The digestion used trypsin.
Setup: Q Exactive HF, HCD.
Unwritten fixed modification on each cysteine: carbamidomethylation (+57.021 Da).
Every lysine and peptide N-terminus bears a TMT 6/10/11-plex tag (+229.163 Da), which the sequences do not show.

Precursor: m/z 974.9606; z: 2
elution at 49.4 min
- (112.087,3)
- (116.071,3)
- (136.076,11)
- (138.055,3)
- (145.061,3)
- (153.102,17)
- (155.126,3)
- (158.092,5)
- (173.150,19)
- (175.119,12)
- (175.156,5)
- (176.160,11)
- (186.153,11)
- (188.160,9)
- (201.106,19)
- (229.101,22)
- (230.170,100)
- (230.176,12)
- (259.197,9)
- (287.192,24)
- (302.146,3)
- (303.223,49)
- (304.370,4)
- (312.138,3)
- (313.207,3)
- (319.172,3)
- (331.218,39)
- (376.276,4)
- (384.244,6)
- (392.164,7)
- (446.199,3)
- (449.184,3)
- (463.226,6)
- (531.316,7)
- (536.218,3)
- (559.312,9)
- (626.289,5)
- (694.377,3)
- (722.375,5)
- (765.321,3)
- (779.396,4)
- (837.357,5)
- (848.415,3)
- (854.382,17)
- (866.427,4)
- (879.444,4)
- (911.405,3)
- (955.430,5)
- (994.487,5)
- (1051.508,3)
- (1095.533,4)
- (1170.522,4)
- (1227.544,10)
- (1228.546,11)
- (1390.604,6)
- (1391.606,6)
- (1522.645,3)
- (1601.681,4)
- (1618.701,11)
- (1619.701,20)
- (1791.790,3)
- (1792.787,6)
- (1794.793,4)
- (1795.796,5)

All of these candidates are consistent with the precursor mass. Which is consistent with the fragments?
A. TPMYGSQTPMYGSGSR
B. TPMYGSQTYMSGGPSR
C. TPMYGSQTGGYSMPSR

(A)
b and y ions matched: 17 for A, 14 for B and 14 for C.

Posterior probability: 99%
Annotation:
ion	m/z
intact tag	230.170
a(1)	303.223
b(1)	331.218
y(15) M+1	1619.701
y(8)	854.382
y(1)	175.119
imm(Y)	136.076
y(15)	1618.701
y(12) M+1	1228.546
y(12)	1227.544
b(3)	559.312
a(3)	531.316
PMY internal	392.164
y(13) M+1	1391.606
y(5)	463.226
y(13)	1390.604
y(8)-17	837.357
b(7)	994.487
b(4)	722.375
y(9)	955.430
y(1)-17	158.092
y(6)	626.289
b(8)	1095.533
b(6)	866.427
b(5)	779.396
y(15)-17	1601.681
y(11)	1170.522
PMYG internal	449.184
y(3)-17	302.146
imm(R-17)	112.087
PMYGS internal	536.218
a(4)	694.377
y(3)	319.172
y(5)-17	446.199
b(6)-18	848.415